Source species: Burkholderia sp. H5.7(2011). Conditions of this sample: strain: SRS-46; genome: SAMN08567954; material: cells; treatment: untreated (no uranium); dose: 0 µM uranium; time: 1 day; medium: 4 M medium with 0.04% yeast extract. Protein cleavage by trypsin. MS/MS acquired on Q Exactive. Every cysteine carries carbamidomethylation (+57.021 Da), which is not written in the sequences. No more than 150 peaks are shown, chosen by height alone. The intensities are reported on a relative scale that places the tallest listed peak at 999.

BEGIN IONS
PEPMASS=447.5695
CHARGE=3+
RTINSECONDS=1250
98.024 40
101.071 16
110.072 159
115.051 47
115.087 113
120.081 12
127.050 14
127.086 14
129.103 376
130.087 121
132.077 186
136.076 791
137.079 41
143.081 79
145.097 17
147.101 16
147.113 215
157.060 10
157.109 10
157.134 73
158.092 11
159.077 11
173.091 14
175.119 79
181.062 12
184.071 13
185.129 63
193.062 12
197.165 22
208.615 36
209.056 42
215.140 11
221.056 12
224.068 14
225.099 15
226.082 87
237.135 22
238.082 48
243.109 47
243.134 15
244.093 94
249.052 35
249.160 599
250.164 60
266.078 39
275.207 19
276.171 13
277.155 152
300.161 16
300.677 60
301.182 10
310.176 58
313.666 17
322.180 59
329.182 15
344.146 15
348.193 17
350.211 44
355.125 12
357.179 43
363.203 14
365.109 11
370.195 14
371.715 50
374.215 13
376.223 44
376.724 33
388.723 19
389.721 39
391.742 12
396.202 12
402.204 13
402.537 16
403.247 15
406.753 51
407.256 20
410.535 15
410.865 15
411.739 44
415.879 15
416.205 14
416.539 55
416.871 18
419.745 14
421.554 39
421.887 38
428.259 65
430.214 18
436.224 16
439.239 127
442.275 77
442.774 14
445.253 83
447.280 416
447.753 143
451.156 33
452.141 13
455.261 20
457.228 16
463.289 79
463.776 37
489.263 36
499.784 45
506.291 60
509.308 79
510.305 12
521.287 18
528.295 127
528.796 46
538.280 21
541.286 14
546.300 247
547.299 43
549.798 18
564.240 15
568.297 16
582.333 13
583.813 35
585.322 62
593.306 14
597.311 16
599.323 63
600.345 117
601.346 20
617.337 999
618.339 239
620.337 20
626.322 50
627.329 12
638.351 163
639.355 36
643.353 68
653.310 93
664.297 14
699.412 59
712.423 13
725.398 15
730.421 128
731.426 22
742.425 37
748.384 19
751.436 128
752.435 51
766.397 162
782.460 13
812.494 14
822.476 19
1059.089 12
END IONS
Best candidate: unassigned
Observed mass: 1339.687 Da